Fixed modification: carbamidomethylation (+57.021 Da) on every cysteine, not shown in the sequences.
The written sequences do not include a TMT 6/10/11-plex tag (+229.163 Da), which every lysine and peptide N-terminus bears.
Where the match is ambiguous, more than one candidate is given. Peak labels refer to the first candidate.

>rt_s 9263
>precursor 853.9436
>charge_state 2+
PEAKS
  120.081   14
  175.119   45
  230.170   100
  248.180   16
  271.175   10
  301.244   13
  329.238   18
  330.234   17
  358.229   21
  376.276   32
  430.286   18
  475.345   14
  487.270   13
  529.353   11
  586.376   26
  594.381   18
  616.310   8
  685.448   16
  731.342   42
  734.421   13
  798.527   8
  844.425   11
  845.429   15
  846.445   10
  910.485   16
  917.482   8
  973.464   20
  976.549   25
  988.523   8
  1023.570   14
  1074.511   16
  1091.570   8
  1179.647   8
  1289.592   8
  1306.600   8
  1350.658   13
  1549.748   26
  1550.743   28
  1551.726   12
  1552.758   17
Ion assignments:
175.12	y1 +R
734.42	y6
976.55	y8 +LE
1091.57	y9 +D
358.23	b1 +Q
487.27	b2 +E
616.31	b3 +E
731.34	b4 +D
844.43	b5 +L
973.46	b6 +E
1074.51	b7 +T
1306.60	b9 +MT
271.18	y2-17
846.45	y7-17
330.23	a1
845.43	prec-17(2+)
230.17	whole tag
Best hit: QEEDLETMTILR
Estimated confidence: 99%
Modifications: only the fixed ones; Calculated monoisotopic mass: 1705.8759 Da; Error: -1.9 ppm; Matched intensity: 51%; Source protein: Optineurin (OPTN, Q96CV9); Position in protein: 454-465; Measured neutral mass: 1705.873 Da

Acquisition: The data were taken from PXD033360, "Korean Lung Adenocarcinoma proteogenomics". Sample species: Homo sapiens. Conditions of this sample: material: lung tissue; clinical group: never-smoker lung adenocarcinoma without EGFR or ALK alteration; extract: tryptic peptides, high-pH reversed-phase fraction, global proteome; fraction: 14. Digestion: trypsin. Spectra were recorded on Q Exactive using HCD fragmentation.